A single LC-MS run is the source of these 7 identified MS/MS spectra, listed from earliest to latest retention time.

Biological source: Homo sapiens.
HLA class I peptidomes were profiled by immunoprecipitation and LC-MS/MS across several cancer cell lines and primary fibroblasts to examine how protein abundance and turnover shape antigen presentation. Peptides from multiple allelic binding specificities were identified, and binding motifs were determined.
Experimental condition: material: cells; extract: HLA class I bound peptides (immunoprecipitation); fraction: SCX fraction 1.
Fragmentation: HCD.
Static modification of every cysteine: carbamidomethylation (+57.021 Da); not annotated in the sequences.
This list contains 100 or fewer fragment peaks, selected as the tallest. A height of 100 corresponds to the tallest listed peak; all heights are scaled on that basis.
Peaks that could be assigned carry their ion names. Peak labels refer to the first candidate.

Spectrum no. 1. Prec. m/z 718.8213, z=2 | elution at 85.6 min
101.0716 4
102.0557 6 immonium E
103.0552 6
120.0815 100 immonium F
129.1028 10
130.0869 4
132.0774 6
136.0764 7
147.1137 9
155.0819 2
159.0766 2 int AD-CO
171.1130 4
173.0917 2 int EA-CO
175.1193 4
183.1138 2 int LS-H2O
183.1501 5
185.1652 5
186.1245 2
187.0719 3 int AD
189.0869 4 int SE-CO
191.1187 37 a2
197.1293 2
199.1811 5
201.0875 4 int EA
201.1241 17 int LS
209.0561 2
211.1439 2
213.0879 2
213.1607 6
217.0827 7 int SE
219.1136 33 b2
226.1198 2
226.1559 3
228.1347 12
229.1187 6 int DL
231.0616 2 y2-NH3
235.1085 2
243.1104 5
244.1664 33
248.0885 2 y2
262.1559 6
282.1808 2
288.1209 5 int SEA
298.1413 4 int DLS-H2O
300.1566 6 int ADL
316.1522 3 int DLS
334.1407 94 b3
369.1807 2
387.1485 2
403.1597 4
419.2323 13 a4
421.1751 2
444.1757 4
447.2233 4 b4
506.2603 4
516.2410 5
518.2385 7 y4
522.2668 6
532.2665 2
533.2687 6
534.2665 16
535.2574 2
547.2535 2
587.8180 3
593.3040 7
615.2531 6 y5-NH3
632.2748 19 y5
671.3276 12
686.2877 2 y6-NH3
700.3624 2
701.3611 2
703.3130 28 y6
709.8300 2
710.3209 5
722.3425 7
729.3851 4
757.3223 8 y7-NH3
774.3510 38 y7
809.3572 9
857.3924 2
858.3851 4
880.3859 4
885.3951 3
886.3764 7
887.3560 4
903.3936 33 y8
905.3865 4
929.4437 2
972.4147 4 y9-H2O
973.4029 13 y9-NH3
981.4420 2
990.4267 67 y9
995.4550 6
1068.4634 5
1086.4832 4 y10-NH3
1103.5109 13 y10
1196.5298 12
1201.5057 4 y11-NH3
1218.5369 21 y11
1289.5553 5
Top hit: FADLSEAANRNND
P(correct): 0.99
Precursor mass error: -3.3 ppm
Species: Homo sapiens

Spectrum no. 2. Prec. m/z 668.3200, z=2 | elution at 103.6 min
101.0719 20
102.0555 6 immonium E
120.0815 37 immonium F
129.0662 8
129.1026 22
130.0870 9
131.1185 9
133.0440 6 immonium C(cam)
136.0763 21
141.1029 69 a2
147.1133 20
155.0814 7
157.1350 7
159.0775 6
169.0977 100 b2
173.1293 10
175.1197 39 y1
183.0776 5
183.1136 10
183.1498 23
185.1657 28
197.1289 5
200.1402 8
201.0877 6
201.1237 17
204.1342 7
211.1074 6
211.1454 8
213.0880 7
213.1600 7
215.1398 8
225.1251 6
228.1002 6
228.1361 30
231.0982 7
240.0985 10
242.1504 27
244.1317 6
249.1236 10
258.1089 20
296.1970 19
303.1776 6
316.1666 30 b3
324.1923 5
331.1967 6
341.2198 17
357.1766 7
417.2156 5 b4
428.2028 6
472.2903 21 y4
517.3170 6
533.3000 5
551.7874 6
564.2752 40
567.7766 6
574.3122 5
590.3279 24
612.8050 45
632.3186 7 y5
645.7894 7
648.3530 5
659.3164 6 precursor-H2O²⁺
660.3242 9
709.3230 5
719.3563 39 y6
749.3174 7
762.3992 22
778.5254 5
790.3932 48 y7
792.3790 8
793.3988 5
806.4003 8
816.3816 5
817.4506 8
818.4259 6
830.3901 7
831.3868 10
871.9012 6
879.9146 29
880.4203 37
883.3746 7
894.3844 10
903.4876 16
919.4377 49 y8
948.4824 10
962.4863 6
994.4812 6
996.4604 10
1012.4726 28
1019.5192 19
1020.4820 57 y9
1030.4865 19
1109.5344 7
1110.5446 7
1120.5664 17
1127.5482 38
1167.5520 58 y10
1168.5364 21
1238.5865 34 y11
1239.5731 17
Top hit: PAFTEASCPLSR
P(correct): 0.99
Precursor mass error: -2.6 ppm
Species: Homo sapiens

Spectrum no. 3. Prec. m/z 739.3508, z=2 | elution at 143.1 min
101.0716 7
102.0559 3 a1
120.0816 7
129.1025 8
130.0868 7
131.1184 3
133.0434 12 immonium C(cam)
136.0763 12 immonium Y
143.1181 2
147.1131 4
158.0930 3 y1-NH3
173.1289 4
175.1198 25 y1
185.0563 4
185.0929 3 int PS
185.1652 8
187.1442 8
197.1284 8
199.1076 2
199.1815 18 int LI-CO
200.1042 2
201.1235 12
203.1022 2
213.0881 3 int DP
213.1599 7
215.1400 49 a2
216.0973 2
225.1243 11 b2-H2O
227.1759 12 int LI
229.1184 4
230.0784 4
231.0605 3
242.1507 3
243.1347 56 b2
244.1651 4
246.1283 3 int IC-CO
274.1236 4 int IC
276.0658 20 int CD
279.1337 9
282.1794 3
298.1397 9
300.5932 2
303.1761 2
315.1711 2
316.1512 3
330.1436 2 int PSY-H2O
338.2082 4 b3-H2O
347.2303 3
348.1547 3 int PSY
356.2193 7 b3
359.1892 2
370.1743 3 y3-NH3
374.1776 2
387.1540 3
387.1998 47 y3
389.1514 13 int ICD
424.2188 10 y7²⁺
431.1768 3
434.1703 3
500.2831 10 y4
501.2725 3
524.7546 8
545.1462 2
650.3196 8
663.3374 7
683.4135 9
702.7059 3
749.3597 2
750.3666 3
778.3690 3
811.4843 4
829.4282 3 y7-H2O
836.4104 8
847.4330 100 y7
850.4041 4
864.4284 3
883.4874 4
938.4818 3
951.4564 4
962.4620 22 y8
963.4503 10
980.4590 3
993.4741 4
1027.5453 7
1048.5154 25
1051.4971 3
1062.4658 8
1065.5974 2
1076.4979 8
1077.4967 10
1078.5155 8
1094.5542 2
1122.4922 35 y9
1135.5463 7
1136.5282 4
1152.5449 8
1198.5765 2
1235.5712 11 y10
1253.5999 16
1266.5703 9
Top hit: Q(+0.98)LICDPSYIPDR
P(correct): 0.99
Precursor mass error: -3.3 ppm
Species: Homo sapiens

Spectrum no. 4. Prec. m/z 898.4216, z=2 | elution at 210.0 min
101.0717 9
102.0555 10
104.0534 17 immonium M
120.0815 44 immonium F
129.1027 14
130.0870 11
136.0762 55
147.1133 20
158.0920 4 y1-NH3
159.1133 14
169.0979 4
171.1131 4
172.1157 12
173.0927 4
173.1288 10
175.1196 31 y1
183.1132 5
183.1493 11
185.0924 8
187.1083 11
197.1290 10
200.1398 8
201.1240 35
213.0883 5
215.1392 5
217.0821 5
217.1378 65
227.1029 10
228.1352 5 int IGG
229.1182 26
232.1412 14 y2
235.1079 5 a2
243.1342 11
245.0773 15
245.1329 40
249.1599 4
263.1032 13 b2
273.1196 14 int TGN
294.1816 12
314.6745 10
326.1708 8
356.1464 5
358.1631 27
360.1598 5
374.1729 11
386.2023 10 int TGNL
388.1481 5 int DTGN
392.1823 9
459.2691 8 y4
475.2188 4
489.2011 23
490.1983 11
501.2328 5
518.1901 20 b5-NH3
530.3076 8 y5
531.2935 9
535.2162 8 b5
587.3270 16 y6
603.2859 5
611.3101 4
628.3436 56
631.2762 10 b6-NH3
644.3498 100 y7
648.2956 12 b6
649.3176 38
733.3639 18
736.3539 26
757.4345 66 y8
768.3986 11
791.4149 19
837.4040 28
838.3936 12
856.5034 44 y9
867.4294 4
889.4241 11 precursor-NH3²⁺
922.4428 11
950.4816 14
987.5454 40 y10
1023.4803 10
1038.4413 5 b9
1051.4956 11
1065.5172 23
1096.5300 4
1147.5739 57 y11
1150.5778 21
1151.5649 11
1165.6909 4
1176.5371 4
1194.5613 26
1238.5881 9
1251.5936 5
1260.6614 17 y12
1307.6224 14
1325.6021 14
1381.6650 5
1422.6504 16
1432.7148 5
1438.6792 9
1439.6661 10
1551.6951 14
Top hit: FDTGNLCMVIGGANLGR via the M+1 peak
P(correct): 0.85
Other candidates: FDTGN(+0.98)LCMVIGGANLGR [0.05]
The 1 Da shift has two readings: isotope or deamidation.
Species: Homo sapiens

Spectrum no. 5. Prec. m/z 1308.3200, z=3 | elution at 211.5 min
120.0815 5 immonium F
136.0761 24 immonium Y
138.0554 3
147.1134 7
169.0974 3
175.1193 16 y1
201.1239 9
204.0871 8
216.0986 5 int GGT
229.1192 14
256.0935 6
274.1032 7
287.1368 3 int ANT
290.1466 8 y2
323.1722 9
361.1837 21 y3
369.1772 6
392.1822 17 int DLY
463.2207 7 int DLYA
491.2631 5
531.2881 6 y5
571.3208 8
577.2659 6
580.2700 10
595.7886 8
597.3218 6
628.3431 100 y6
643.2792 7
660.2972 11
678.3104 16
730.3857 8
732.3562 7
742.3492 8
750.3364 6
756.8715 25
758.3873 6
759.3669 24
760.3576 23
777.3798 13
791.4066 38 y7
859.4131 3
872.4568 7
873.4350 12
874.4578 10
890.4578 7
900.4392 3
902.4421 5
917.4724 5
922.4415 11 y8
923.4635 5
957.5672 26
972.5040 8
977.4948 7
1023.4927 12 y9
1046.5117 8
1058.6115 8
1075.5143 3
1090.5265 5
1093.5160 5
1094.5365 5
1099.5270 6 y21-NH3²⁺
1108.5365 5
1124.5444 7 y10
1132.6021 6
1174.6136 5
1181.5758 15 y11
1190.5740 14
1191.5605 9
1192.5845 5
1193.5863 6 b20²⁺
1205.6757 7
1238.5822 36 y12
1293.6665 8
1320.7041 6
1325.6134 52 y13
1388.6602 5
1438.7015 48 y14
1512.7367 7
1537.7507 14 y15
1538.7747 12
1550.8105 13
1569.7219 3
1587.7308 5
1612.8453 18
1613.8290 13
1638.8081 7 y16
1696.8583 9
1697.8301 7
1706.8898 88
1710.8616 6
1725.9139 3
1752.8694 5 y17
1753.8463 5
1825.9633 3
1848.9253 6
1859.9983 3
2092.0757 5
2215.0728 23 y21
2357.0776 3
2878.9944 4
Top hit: TFNSIMKCDVDIRKDLYANTVLSGGTTMYPGIADR
P(correct): 0.90
Precursor mass error: +8.1 ppm

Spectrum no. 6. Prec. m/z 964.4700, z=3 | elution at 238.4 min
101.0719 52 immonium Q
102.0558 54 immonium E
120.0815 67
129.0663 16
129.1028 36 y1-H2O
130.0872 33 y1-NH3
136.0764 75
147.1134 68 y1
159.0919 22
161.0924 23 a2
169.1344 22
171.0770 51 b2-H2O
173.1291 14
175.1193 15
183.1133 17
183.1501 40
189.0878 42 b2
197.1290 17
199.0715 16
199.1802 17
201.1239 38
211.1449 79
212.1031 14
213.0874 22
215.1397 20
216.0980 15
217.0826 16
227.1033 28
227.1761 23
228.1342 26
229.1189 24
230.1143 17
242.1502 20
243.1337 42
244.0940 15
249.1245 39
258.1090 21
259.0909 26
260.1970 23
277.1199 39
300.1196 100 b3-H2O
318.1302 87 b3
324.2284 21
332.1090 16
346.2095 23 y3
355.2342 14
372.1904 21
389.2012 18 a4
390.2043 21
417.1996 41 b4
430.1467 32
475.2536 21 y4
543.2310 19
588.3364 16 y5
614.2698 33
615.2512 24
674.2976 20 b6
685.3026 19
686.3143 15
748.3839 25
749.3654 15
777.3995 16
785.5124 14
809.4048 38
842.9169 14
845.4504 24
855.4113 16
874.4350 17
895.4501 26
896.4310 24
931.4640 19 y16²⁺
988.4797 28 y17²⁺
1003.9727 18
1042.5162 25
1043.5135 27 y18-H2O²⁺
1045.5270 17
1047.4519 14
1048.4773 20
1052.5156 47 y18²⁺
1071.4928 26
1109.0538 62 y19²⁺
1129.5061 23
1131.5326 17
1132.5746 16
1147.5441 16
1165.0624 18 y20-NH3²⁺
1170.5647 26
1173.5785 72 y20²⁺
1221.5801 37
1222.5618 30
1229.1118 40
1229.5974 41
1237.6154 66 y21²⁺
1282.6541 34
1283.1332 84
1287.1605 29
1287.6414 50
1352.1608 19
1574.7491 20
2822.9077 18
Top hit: TSEVQELQNDLDRETSSLQELEAQK via the M+1 peak
P(correct): 0.90
Species: Homo sapiens

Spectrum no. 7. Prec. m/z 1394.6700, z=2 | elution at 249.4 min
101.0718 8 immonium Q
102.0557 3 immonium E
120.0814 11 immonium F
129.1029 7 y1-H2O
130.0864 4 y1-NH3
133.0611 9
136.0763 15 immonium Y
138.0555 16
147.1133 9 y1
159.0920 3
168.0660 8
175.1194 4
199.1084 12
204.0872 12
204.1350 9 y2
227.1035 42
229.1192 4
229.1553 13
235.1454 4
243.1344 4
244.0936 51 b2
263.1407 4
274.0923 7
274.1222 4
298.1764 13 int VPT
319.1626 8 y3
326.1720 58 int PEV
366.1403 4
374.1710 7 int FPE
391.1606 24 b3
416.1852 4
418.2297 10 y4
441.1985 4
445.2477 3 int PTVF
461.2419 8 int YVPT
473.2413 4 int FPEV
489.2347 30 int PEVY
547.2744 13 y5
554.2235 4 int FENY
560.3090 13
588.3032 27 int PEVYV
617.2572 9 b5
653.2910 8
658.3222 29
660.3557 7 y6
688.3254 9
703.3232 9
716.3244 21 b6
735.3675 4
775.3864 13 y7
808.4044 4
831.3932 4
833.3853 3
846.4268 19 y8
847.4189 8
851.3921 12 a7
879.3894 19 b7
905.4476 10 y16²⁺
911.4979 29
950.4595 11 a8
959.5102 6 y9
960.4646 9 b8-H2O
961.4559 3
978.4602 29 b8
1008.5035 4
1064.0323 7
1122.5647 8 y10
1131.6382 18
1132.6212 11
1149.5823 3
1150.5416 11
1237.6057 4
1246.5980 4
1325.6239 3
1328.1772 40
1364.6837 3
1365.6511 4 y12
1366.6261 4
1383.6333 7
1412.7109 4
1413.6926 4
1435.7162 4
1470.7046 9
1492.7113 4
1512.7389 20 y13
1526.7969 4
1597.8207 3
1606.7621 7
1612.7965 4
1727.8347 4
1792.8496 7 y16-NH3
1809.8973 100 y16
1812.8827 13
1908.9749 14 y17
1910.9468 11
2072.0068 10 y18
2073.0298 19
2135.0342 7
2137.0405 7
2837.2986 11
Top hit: DQFPEVYVPTVFENYIADIEVDGK via the M+1 peak
P(correct): 0.90
Species: Homo sapiens